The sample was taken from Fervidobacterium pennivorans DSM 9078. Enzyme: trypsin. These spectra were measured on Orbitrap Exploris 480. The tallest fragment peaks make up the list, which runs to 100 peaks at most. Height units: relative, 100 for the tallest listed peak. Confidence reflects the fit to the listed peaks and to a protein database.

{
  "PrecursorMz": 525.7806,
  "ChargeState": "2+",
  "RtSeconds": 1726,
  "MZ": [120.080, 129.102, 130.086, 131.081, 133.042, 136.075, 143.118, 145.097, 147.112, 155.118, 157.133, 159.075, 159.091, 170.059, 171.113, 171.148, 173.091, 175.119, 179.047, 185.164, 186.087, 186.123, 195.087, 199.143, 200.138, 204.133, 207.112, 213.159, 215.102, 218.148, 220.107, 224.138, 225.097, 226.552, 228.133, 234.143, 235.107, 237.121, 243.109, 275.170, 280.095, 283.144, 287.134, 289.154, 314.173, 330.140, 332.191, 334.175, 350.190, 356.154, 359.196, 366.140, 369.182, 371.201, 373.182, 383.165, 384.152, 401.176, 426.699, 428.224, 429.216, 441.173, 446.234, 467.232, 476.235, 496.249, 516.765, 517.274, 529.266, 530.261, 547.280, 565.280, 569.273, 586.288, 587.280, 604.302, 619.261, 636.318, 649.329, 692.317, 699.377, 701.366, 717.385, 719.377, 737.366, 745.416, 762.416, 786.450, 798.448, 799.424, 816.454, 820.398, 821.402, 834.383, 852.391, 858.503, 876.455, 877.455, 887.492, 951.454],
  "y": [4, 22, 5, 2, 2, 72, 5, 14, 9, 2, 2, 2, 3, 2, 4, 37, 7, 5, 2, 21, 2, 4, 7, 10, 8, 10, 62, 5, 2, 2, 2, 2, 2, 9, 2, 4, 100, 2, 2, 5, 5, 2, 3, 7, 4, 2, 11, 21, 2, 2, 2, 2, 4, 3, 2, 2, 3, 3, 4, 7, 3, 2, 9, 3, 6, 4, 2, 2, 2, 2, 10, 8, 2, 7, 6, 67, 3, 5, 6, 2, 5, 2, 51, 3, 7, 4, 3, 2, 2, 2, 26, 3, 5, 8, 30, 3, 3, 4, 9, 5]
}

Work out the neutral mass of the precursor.
Computed: 1049.547 Da. Method: (m/z − 1.00728) × 2.

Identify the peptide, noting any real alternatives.
1) YAVIGTNGAGK - high, 99%

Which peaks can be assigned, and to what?
235.11: b2
136.08: imm(Y)
604.30: y7
207.11: a2
717.39: y8
816.45: y9
129.10: y1-18
334.18: b3
185.16: VI-28 internal
332.19: y4
547.28: y6
204.13: y2
887.49: y10
446.23: y5
147.11: y1
586.29: y7-18
587.28: y7-17
275.17: y3
143.12: AV-28 internal
130.09: y1-17
213.16: VI internal
699.38: y8-18
171.11: AV internal
186.12: y2-18
359.20: y8(2+)
799.42: y9-17
243.11: NGA internal
131.08: GT-28 internal
798.45: y9-18
159.08: GT internal
330.14: GTNG internal
529.27: y6-18
350.19: y8-18(2+)
701.37: b7-18
186.09: GAG internal

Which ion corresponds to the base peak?
For m/z 235.107, the assignment is b2: the first 2 residues (YA), charge 1+.

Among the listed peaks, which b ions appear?
b2 and b3.

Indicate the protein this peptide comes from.
ABC-type transport system involved in Fe-S cluster assembly, ATPase component (Ferpe_0527, H9UAX2), residues 30 to 40.

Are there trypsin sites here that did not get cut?
Count: 0.